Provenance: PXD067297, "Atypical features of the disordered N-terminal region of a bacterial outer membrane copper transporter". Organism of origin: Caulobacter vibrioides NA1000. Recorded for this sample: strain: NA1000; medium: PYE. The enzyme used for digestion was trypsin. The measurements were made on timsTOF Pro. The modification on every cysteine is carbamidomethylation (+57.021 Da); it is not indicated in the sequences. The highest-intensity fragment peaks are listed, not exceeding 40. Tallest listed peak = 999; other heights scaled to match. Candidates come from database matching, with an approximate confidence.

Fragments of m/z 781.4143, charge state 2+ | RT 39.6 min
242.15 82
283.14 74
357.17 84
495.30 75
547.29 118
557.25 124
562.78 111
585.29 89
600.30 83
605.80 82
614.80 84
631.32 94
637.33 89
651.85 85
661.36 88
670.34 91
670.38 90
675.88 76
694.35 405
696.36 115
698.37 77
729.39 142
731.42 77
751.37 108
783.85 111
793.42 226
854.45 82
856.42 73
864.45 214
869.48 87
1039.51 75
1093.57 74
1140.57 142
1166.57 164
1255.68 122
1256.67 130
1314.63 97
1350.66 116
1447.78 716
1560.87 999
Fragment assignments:
y5 637.33
y6 694.35
y7 793.42
y8 864.45
b6 585.29
b7 698.37
y12-NH3(2+) 631.32
Possible sequences:
1) LVAGEDLAVGGYRLE (0.90)
Calculated mass: 1560.8148 Da
Precursor mass error: -0.5 ppm
Share of listed intensity explained: 20%
Backbone bonds with an ion: 5 of 14
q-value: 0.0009
Protein: 5-hydroxyisourate hydrolase (CC_2620, Q9A545)
Protein's organism: Caulobacter vibrioides
Cleavage: one end was not made by the enzyme
Stretches of unproven order: L1-D6, G11-E15